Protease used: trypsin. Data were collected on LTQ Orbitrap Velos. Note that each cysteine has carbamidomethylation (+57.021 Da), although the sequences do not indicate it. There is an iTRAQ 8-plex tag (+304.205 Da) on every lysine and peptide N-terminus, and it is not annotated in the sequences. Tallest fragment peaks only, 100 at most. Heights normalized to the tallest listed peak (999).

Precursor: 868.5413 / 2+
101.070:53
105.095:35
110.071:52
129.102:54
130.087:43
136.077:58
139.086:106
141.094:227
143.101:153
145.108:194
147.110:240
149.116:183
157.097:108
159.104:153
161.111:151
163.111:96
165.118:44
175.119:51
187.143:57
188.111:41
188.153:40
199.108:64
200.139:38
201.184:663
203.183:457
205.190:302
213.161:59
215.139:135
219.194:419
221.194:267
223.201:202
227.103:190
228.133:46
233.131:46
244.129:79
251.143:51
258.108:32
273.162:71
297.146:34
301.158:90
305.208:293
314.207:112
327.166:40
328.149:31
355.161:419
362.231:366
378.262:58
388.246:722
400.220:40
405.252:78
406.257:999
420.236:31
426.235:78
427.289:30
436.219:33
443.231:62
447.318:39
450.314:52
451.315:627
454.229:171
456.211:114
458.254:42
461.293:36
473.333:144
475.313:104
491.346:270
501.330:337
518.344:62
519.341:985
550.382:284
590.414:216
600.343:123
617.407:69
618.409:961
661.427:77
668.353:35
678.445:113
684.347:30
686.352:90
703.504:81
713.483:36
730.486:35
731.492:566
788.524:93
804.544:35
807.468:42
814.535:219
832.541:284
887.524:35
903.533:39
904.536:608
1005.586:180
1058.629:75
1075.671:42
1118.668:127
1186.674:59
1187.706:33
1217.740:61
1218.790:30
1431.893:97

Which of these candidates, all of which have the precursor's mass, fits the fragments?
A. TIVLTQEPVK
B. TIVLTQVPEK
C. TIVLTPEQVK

C, TIVLTPEQVK.

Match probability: 99%
Fragment assignments: y1 (451.315); y2 (550.382); y3 (678.445); y5 (904.536); y6 (1005.586); y7 (1118.668); y8 (1217.740); b1 (406.257); b2 (519.341); b3 (618.409); b4 (731.492); b5 (832.541); b7 (1058.629); b2-H2O (501.330); b4-H2O (713.483); b5-H2O (814.535); a1 (378.262); a2 (491.346); a3 (590.414); a5 (804.544); int. LT-CO (187.143); int. TP (199.108); int. QV-CO (200.139); int. LT (215.139); int. PE (227.103); int. QV (228.133); int. EQ (258.108); int. VLT (314.207); int. TPE (328.149); int. PEQ (355.161); int. IVLT (427.289); int. PEQV (454.229); imm(Q) (101.070); tag ion (305.208)